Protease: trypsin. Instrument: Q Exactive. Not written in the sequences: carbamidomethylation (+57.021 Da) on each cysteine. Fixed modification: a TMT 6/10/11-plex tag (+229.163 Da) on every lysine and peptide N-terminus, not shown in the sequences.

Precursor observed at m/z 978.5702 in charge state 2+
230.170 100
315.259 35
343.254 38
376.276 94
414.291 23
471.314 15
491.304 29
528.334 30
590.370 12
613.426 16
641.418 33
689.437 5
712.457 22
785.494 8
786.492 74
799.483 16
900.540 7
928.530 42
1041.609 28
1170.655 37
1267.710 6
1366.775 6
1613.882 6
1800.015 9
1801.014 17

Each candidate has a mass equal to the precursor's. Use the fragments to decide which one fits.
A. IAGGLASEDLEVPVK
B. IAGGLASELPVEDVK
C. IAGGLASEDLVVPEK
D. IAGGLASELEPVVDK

D

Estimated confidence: 99%
Peak labels:
230.170	tag ion
315.259	a1
343.254	b1
376.276	y1
414.291	b2
471.314	b3
491.304	y2
528.334	b4
590.370	y3
613.426	a5
641.418	b5
689.437	y4
712.457	b6
786.492	y5
799.483	b7
900.540	a8
928.530	b8
1041.609	b9
1170.655	b10
1267.710	b11
1366.775	b12
1613.882	y14